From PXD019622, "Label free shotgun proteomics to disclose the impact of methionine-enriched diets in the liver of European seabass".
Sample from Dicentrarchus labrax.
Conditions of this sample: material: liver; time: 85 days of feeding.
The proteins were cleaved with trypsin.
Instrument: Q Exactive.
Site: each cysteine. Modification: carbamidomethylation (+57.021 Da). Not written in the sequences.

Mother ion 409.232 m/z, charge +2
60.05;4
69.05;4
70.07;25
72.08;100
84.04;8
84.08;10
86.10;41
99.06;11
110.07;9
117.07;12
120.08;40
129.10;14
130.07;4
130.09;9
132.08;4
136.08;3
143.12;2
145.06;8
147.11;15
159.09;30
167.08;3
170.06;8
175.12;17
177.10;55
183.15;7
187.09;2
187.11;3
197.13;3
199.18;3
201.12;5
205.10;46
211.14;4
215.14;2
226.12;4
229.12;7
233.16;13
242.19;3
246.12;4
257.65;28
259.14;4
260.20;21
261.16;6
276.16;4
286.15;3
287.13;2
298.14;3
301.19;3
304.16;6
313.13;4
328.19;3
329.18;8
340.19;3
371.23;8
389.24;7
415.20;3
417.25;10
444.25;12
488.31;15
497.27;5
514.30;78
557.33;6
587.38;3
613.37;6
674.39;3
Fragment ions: {"y1 +R": 175.12, "y3 +LE": 417.25, "y4++ +P": 257.65, "y5 +V": 613.37, "b2 +GF": 205.10, "b3 +V": 304.16, "b5 +PL": 514.30, "y2-NH3": 287.13, "y4-NH3": 497.27, "b2-H2O": 187.09, "b3-H2O": 286.15, "a2": 177.10, "PL-CO internal": 183.15, "VP internal": 197.13, "PL internal": 211.14, "PLE internal": 340.19, "imm(P)": 70.07, "imm(V)": 72.08, "imm(E-H2O)": 84.04, "imm(L/I)": 86.10, "imm(F)": 120.08}
Hits:
#1 GFVPLER (confident, 99%)
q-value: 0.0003 | Protein: Starch-binding domain-containing protein 1 (stbd1, A0A8C4GWW7) | Position in protein: 1072-1078 | Taxon: Dicentrarchus labrax | Measured neutral mass: 816.449 Da | Residues whose order the peaks leave open: G1-F2